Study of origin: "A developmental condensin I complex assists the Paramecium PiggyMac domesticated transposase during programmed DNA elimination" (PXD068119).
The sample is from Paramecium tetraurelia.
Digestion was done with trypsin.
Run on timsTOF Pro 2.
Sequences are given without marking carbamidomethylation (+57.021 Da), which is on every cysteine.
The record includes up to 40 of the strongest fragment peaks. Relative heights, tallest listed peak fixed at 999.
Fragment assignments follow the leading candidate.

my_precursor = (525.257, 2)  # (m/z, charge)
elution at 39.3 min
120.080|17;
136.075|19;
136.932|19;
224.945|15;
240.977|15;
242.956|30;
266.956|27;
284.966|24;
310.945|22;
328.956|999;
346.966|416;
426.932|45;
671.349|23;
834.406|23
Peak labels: 671.349 (y5) | 834.406 (y6 +Y) | 120.080 (F immonium) | 136.075 (Y immonium)
Likeliest peptide: NTYYFVSR, probable
Calculated monoisotopic mass: 1048.4978 Da; Matched intensity: 5%; Backbone bonds with an ion: 2 of 7; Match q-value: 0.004; Order taken from the database: N1-T2, Y4-R8